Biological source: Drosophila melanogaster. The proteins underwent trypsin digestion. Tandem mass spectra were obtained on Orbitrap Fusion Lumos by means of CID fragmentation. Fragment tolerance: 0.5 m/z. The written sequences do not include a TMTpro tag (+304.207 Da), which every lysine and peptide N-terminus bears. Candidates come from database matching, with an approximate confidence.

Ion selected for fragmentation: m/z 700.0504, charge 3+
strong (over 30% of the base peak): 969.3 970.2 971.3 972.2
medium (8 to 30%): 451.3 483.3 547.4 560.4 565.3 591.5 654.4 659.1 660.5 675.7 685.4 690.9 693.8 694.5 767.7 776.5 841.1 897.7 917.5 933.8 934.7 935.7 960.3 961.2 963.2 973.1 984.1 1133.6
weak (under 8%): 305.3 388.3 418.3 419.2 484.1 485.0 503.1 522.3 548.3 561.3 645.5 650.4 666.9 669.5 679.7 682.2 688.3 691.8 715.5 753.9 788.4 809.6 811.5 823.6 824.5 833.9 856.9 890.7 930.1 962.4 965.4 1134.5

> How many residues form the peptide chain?
12 residues.

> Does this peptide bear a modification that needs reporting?
No modification to report.

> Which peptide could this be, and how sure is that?
  LELQETDRDENK: 0.99

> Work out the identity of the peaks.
{"418.3": "b1", "451.3": "y1", "483.3": "y5^2", "547.4": "b2", "565.3": "y2", "591.5": "y7^2", "645.5": "b8^2", "660.5": "b3", "694.5": "y3", "767.7": "b10^2 or y10-H2O^2", "776.5": "y10^2", "788.4": "b4", "809.6": "y4", "841.1": "y11^2", "917.5": "b5", "965.4": "y5", "1133.6": "b7", "1134.5": "b7 isotope"}

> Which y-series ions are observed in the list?
y1, y2, y3, y4, y5, y7, y10 and y11.

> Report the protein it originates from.
DNA topoisomerase 1 (Top1, P30189), residues 908 to 919 (other genes whose proteins hold it: 1).